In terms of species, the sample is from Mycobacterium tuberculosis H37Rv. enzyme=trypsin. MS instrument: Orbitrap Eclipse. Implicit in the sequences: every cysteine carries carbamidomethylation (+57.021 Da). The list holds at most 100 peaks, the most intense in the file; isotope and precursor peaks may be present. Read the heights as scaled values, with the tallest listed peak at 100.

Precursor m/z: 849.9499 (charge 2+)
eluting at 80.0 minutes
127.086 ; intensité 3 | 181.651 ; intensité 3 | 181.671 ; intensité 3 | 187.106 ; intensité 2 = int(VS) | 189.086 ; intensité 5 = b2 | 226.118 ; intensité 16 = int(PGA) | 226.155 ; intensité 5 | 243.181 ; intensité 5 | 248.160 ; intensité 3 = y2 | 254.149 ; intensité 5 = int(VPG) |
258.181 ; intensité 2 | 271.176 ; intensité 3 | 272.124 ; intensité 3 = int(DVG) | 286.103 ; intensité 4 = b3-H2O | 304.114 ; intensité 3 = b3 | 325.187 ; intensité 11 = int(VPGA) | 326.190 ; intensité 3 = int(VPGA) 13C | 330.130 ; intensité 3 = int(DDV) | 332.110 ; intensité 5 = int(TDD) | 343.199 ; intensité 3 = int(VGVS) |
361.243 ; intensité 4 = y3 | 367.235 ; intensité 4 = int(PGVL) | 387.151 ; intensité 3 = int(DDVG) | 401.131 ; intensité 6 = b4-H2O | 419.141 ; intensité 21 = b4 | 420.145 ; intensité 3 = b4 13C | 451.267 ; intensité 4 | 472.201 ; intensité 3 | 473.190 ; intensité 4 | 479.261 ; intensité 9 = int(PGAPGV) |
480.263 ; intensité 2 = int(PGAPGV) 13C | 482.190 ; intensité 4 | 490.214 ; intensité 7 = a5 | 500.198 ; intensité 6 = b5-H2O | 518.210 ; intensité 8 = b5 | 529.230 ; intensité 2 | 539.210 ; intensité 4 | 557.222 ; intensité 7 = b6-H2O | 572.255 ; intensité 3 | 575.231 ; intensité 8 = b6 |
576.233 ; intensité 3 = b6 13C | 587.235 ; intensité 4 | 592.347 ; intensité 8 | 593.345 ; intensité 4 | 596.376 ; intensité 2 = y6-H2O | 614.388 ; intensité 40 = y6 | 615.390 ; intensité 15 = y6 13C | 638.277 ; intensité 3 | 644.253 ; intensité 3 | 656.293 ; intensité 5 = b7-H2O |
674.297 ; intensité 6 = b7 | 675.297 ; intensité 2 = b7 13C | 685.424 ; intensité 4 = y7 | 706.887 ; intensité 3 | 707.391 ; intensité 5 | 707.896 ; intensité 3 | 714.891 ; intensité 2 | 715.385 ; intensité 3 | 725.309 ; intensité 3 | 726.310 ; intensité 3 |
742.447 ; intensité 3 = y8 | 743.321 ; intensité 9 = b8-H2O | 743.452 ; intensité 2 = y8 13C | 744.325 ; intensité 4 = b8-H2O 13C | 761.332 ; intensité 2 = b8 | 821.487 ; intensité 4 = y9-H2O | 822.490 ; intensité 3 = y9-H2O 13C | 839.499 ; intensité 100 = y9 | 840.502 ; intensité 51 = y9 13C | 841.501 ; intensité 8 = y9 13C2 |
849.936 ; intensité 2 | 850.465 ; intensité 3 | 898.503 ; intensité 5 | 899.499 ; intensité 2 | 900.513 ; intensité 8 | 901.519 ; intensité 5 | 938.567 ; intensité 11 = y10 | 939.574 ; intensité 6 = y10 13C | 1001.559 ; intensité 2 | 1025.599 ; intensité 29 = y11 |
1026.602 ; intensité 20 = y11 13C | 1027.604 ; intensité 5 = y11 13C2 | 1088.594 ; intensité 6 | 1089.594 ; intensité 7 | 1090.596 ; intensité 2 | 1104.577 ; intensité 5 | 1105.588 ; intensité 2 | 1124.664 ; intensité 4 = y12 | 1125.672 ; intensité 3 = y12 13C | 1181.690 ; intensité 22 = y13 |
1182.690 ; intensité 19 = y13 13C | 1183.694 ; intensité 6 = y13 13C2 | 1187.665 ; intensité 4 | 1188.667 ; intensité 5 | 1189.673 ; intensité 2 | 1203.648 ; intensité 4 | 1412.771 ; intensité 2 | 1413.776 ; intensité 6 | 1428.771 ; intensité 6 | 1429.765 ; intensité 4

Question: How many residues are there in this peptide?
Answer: 18 residues in total.

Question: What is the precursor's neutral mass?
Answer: Taking the proton mass 1.00728 off the m/z and then multiplying by 2 gives 1697.885 Da.

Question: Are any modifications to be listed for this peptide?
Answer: Nope.

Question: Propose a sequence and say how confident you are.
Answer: STDDVGVSVPGAPGVLTK, high

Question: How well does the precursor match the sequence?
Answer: Theoretical m/z 849.9491; mass error +1.0 ppm.

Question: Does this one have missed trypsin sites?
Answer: None.